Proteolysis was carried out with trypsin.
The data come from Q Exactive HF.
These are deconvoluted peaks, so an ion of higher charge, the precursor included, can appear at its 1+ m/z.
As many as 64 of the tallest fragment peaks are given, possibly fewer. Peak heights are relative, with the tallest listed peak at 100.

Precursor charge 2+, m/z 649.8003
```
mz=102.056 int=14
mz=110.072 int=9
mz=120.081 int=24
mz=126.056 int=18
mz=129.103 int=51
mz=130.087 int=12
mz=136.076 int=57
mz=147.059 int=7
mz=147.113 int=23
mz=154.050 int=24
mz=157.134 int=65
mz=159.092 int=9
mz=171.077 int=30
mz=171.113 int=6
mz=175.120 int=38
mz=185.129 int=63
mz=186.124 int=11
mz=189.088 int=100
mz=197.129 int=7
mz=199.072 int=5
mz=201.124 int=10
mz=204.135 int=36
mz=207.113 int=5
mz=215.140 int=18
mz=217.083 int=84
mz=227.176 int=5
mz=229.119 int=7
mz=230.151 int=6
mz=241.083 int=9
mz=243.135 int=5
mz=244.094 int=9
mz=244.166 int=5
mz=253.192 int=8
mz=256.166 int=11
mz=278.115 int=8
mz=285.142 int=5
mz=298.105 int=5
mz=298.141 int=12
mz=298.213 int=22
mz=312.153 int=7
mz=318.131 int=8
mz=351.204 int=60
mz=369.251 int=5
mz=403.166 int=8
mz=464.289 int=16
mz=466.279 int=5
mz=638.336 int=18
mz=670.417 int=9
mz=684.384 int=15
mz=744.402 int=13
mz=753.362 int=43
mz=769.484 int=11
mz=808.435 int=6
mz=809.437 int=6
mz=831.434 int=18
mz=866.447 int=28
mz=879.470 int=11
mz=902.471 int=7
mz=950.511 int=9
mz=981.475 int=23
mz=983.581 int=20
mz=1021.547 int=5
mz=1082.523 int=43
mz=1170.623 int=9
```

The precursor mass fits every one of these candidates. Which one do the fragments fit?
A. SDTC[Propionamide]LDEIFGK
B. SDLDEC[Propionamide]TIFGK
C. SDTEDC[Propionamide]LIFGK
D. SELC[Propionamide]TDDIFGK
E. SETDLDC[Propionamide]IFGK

Pick E, SETDLDC[Propionamide]IFGK. b and y ions matched: 4 for A, 4 for B, 5 for C, 6 for D and 11 for E.

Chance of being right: 0.90
Marked peaks: 147.113 y1; 204.135 y2; 351.204 y3; 464.289 y4; 638.336 y5; 753.362 y6; 866.447 y7; 981.475 y8; 1082.523 y9; 217.083 b2; 318.131 b3; 129.103 y1-H2O; 130.087 y1-NH3; 186.124 y2-H2O; 199.072 b2-H2O; 189.088 a2; 201.124 int(DL-CO); 229.119 int(DL); 403.166 int(LDC[Propionamide]); 102.056 Imm-E; 120.081 Imm-F